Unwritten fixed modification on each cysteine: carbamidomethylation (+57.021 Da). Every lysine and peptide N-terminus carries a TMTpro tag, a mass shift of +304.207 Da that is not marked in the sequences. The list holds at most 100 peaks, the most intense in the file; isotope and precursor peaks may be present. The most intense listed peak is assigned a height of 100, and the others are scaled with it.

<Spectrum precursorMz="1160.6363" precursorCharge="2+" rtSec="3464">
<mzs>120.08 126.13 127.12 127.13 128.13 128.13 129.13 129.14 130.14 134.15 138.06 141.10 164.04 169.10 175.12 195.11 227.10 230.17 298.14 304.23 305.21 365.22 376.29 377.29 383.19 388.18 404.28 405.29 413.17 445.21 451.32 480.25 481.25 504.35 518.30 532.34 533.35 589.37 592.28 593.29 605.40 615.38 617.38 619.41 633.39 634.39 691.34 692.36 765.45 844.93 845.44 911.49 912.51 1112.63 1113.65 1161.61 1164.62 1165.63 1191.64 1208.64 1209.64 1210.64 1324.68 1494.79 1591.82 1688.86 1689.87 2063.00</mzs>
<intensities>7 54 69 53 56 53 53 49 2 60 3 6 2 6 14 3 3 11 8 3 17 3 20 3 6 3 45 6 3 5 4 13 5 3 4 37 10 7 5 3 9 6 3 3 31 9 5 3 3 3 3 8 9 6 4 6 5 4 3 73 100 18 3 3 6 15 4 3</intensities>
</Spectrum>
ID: VQTPPAVDPAEFFVLTER
Reliability: 90%
Calculated mass: 2319.2435 Da
Mass error: +6.3 ppm
Matched intensity: 90%
Source protein: Small ribosomal subunit protein mS26 (Mrps26, Q80ZS3)
Precursor neutral mass: 2319.258 Da
Order not shown by the fragments: P4-D8, P9-E11, F12-V14, L15-E17
Peak labels:
mz,ion
120.08,Imm-F
126.13,reporter ion
127.12,reporter ion
127.13,reporter ion
128.13,reporter ion
128.13,reporter ion
129.13,reporter ion
129.14,reporter ion
130.14,reporter ion
134.15,reporter ion
141.10,internal-PA-CO
169.10,internal-PA
175.12,y1+
195.11,internal-PP
298.14,internal-PAE
305.21,tag ion
365.22,internal-PPAV
376.29,a1+
377.29,a1+ M+1
383.19,internal-PAVD
388.18,y3-NH3+
404.28,b1+
405.29,b1+ M+1
445.21,internal-PAEF
480.25,internal-PPAVD
481.25,internal-PPAVD M+1
504.35,a2+
518.30,y4+
532.34,b2+
533.35,b2+ M+1
592.28,internal-PAEFF
593.29,internal-PAEFF M+1
605.40,a3+
615.38,b3-H2O+
633.39,b3+
634.39,b3+ M+1
691.34,internal-PAEFFV
911.49,y7+
912.51,y7+ M+1
1112.63,b8+
1208.64,y10+
1209.64,y10+ M+1
1210.64,y10+ M+2

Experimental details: Organism of origin: Mus musculus. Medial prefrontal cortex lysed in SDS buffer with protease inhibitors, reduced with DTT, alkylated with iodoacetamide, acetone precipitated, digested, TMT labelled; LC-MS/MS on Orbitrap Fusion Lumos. Recorded for this sample: material: medial prefrontal cortex. Protease used: trypsin. Acquisition was done on Orbitrap Fusion Lumos.